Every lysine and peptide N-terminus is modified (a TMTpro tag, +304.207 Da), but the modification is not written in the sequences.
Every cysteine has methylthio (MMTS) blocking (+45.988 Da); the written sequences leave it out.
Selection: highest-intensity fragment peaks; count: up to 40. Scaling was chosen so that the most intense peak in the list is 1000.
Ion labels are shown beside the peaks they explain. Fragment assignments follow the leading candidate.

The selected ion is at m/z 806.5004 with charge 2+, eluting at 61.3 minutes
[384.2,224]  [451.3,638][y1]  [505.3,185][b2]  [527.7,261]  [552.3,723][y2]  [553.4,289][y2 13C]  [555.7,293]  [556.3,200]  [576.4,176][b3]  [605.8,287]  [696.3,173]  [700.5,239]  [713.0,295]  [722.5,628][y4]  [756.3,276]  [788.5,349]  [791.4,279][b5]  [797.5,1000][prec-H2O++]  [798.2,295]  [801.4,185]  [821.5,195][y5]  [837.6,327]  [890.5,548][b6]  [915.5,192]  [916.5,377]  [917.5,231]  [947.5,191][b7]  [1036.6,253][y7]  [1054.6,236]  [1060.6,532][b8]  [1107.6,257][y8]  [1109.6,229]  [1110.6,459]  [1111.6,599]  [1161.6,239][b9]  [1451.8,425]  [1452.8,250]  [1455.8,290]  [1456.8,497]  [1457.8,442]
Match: SIASQVGITK 0.99
Modifications: only the fixed ones | Explained intensity: 45% | Bonds covered: 7 of 9 | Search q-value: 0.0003 | Source protein: Copper-transporting ATPase 1 (ATP7A, Q04656) | Species: Homo sapiens | Precursor neutral mass: 1610.986 Da | Stretches of unproven order: S1-I2, S4-Q5

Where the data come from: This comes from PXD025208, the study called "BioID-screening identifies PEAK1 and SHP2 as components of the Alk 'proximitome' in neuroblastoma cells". The material is from Homo sapiens. Conditions of this sample: strain: neuroblastoma cell line expressing inducible ALK-BirA*; material: cells; extract: streptavidin pull-down of biotinylated proteins. Peptides were generated by digestion with trypsin. Fragment spectra were generated by CID and measured on Orbitrap Fusion Lumos. Low-resolution MS/MS; allow 0.5 m/z on fragment masses.